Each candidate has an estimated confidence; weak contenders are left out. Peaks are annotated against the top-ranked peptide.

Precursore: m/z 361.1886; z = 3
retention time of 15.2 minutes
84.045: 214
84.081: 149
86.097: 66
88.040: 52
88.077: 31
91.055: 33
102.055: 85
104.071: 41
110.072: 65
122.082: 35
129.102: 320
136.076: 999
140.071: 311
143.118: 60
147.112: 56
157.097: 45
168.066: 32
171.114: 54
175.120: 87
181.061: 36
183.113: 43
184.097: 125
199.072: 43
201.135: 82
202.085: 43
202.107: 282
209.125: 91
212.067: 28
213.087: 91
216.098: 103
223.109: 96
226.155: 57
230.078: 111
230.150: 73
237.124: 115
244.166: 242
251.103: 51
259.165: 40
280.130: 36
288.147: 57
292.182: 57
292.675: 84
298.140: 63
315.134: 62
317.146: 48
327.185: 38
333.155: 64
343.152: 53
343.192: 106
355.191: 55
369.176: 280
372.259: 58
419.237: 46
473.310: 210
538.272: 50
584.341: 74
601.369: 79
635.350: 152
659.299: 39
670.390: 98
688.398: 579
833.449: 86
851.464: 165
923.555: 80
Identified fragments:
| m/z | ion |
|---|---|
| 147.112 | y1 +K |
| 244.166 | y2 +P |
| 372.259 | y3 +K |
| 473.310 | y4 +T |
| 601.369 | y5 +Q |
| 688.398 | y6 +S |
| 851.464 | y7 +Y |
| 129.102 | y1-H2O |
| 226.155 | y2-H2O |
| 584.341 | y5-NH3 |
| 292.182 | y5-H2O²⁺ |
| 292.675 | y5-NH3²⁺ |
| 670.390 | y6-H2O |
| 833.449 | y7-H2O |
| 213.087 | b2-H2O |
| 102.055 | a1 |
| 355.191 | prec-H2O³⁺ |
| 216.098 | int(SQ) |
| 223.109 | int(YS-CO) |
| 230.150 | int(TK) |
| 251.103 | int(YS) |
| 317.146 | int(SQT) |
| 84.045 | immonium E-H2O |
| 84.081 | immonium K-NH3 |
| 136.076 | immonium Y |
Match: ETYSQTKPK 0.99
Precursor error: -1.1 ppm
Explained intensity: 57%
Bonds covered: 7 of 8
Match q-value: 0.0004
Precursor neutral mass: 1080.544 Da
Order not shown by the fragments: E1-T2

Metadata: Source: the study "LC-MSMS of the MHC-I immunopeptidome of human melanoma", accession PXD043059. Species of origin: Homo sapiens. Experimental condition: extract: MHC class I immunoprecipitated peptides. Which protease was used? None; the peptides were measured undigested. Spectra were acquired on orbitrap.